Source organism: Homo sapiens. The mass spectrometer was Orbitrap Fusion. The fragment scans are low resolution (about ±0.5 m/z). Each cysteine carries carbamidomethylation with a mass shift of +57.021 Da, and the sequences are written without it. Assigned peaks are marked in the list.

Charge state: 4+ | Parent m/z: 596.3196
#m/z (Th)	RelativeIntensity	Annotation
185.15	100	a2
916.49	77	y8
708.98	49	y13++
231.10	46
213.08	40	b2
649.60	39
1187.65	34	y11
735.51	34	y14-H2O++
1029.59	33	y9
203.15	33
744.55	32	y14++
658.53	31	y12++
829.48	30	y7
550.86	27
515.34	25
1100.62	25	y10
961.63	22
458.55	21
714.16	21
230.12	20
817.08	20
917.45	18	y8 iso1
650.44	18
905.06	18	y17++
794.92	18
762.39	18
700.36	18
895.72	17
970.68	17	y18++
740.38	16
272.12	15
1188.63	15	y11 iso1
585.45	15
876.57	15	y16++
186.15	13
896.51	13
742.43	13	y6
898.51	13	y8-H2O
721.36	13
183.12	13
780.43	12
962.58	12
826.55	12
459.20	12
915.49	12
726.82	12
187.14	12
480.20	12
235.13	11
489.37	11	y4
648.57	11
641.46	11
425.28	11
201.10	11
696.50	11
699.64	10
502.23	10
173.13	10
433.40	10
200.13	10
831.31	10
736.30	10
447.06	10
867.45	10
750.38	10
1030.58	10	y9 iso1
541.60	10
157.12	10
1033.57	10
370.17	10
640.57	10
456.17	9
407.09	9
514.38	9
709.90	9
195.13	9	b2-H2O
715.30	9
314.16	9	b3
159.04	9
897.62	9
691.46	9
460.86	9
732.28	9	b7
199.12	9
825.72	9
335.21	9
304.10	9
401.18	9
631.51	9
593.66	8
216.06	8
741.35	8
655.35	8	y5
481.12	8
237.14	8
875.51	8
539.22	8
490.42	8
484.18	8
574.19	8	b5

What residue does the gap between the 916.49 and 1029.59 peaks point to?
Peak-to-peak difference 113.10; matches leucine or isoleucine (L/I), residue mass 113.08.

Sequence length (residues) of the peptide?
22 residues in total.

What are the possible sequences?
LVTEMGTYATQSALSSSR(+10.01)PTK(+8.01)K(+8.01)
Posterior probability: 0.99

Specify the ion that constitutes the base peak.
At m/z 185.15 the ion is a2, which denotes the first 2 residues (LV), charge 1+, minus CO.